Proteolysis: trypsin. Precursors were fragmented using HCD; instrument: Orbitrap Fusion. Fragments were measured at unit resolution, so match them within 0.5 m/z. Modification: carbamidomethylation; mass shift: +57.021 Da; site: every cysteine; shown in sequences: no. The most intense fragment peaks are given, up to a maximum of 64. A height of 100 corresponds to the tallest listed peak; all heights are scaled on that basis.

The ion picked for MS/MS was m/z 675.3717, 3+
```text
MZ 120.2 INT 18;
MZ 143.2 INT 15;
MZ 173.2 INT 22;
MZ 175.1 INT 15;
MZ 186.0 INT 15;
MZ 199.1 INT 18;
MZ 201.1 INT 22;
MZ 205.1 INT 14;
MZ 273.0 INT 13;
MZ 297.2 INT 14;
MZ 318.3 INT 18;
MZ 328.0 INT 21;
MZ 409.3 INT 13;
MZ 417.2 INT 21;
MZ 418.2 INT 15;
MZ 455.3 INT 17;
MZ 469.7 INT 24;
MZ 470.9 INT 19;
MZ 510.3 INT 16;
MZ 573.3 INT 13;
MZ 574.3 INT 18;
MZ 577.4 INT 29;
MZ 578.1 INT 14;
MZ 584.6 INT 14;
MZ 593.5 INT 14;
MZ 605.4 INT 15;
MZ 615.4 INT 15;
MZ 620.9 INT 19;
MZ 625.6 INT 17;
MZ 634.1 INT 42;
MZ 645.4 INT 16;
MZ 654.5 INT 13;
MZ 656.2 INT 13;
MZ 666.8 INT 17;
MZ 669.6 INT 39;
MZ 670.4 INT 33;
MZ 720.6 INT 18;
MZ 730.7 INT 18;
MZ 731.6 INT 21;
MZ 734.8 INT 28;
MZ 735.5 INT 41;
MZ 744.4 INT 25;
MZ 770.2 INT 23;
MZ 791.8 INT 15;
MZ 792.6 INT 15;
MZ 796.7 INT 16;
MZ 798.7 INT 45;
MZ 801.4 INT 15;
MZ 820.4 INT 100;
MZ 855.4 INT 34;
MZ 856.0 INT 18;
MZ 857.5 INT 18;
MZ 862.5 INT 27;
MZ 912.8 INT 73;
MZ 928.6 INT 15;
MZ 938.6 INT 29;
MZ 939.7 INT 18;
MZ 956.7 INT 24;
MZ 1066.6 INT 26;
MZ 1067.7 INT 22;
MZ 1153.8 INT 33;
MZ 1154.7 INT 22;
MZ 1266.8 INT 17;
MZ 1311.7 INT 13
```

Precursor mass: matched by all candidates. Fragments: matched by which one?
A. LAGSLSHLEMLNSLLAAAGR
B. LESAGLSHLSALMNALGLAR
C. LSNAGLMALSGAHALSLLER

It's C: LSNAGLMALSGAHALSLLER. Counting the matched b and y ions gives 5 for A, 4 for B and 18 for C.

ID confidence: confident, 99%
Ion assignments:
mz,ion
820.4,y16++
912.8,y18++
634.1,y12++
855.4,y17++
1153.8,y11
938.6,y8
577.4,y11++
734.8,y14++
1066.6,y10
1067.7,y10 isotope
201.1,b2
1154.7,y11 isotope
173.2,a2
417.2,y3
939.7,y8 isotope
730.7,y6
1266.8,y12
791.8,y15++
801.4,y7
175.1,y1
297.2,b3-H2O